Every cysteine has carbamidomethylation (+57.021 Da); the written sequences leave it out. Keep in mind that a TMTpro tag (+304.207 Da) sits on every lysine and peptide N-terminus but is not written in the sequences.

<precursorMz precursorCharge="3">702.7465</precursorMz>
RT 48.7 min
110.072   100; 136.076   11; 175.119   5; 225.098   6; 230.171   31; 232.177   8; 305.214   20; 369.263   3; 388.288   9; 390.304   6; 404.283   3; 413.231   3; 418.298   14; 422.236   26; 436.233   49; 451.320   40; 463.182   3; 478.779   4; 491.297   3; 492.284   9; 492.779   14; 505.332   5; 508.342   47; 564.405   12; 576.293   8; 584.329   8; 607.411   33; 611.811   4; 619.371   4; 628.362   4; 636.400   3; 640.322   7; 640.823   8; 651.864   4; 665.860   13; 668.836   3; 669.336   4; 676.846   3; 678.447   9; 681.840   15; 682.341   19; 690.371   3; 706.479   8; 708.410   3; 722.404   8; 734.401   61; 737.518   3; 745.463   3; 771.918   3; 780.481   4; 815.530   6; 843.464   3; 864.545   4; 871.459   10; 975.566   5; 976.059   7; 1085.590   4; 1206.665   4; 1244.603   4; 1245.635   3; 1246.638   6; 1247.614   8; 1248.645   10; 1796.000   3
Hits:
  KYPEEASELK	probable
Modifications: only the fixed ones
Intensity explained: 14%
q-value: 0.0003
Order taken from the database: P3-E5, S7-E8
Matched peaks: 451.320 y1+, 305.214 whole tag, 564.405 y2+, 136.076 Y immonium, 780.481 y4+, 1206.665 y8+, 628.362 b5++, 369.263 b1++, 771.918 b8++, 676.846 y9-NH3++, 737.518 b1+

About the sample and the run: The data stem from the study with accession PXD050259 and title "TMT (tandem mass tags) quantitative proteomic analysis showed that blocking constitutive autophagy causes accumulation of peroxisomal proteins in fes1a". Sample organism: Arabidopsis thaliana. Nine-day-old seedlings were lysed in SDT buffer, digested with trypsin by FASP, and 100 µg peptides per sample were TMT-labelled. The pooled peptides were fractionated and analysed by LC-MS/MS on a Q Exactive HF. Conditions of this sample: material: seedlings; medium: MS solid medium. The digesting enzyme was trypsin. Note that the data were acquired on Q Exactive HF with HCD fragmentation.